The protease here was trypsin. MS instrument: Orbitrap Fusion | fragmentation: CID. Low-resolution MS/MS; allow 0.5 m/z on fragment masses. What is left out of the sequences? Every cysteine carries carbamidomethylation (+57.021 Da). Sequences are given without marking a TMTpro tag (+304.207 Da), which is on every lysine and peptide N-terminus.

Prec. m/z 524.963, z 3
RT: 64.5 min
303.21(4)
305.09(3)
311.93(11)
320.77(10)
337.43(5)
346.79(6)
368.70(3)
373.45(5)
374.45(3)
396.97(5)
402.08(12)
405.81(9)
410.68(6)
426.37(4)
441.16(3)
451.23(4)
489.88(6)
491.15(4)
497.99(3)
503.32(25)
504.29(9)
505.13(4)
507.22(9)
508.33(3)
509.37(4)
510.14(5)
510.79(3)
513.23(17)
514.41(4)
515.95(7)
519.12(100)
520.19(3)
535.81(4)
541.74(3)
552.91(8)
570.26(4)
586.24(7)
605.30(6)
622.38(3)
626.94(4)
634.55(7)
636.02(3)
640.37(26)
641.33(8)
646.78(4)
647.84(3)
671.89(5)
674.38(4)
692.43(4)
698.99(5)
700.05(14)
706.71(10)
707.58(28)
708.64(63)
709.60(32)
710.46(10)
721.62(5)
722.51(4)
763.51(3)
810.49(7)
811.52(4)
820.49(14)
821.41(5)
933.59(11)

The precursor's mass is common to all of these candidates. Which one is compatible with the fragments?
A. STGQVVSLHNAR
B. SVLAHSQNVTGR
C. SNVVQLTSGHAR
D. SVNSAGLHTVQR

Candidate D, SVNSAGLHTVQR. Matched b and y ions by option: 1 for A, 6 for B, 2 for C and 19 for D.

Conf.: 0.99
Ions assigned: 519.12 precursor-18(3+), 640.37 y5, 503.32 y4, 820.49 b6, 700.05 b11(2+), 933.59 b7, 320.77 y5(2+), 504.29 y4 M+1, 405.81 y7(2+), 641.33 y5 M+1, 810.49 y7, 605.30 b3, 821.41 b6 M+1, 692.43 b4, 303.21 y2, 535.81 b8(2+), 811.52 y7 M+1, 674.38 b4-18, 763.51 b5, 622.38 y5-18